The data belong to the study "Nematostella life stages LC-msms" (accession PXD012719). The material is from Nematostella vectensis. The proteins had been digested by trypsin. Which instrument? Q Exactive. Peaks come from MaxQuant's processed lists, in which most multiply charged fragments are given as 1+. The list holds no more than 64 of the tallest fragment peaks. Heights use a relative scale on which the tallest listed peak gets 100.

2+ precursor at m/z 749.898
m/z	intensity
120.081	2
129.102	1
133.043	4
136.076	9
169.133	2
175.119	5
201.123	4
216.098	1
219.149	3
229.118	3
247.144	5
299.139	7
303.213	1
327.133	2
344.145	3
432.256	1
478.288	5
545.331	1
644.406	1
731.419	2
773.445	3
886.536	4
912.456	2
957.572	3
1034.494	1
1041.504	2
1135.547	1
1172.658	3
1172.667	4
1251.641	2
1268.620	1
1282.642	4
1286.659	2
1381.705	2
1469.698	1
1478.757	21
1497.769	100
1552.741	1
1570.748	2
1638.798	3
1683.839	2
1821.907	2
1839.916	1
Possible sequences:
1. YYSQALEVLEKR | secure, 99%
Formula: C68H107N17O21; Calculated monoisotopic mass: 1497.7827 Da; Precursor neutral mass: 1497.781 Da; Order taken from the database: S3-Q4, V8-L9
Marked peaks:
- 175.12: y(1)
- 303.21: y(2)
- 432.26: y(3)
- 644.41: y(5)
- 773.45: y(6)
- 886.54: y(7)
- 957.57: y(8)
- 1172.67: y(10)
- 327.13: b(2)
- 299.14: a(2)
- 136.08: imm(Y)